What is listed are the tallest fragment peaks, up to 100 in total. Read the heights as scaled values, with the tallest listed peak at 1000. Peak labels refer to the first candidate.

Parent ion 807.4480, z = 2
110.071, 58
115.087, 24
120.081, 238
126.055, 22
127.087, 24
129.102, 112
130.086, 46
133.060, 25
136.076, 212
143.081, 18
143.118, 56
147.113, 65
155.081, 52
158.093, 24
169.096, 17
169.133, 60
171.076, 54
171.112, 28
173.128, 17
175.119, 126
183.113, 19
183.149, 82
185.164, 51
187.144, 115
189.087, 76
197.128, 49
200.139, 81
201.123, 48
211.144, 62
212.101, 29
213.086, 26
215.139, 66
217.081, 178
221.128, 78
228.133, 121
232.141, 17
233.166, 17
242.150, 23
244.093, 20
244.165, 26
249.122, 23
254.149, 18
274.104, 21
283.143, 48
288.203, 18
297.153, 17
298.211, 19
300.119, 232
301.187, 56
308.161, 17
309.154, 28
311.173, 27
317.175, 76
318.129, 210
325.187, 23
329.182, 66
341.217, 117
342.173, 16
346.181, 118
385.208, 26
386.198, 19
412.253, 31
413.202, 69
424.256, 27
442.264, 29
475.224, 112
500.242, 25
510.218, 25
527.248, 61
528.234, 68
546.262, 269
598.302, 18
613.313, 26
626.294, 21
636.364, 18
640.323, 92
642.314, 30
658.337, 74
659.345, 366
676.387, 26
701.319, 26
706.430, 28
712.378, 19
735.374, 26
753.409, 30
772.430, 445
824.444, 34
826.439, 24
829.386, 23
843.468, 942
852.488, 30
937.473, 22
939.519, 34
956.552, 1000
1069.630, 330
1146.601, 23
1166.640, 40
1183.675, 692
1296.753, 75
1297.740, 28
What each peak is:
y1-NH3: 158.093
y1: 175.119
internal-TI-CO: 187.144
a2: 189.087
internal-TI-H2O: 197.128
internal-IN-CO: 200.139
internal-TI: 215.139
b2: 217.081
internal-IN: 228.133
y2: 232.141
internal-EN: 244.093
internal-LLA: 298.211
b3-H2O: 300.119
internal-TIN-H2O: 311.173
b3: 318.129
internal-TIN: 329.182
internal-INL: 341.217
y3: 346.181
internal-NLLA: 412.253
b4-H2O: 413.202
internal-TINL: 442.264
y4: 475.224
b5-H2O: 527.248
b5-NH3: 528.234
y5: 546.262
b6-H2O: 640.323
y6-NH3: 642.314
b6: 658.337
y6: 659.345
b7-H2O: 753.409
y7: 772.430
b8-H2O: 824.444
y8-NH3: 826.439
y8: 843.468
y9-NH3: 939.519
y9: 956.552
y10: 1069.630
y11-NH3: 1166.640
y11: 1183.675
y12: 1296.753
First choice: SETINLLALLAENGR
Confidence: 0.99
Mods: none; Chemical formula: C69H120N20O24; Calculated mass: 1612.8784 Da; Explained intensity: 73%; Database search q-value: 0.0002; From protein: Oligomycin sensitivity conferral protein (409236, A0A7M7R5W9); Measured neutral mass: 1612.881 Da; Order taken from the database: S1-E2

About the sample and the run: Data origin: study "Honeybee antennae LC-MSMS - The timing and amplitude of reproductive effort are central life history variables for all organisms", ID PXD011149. The biological material was derived from Apis mellifera. The proteins had been digested by trypsin. Data acquired on Q Exactive.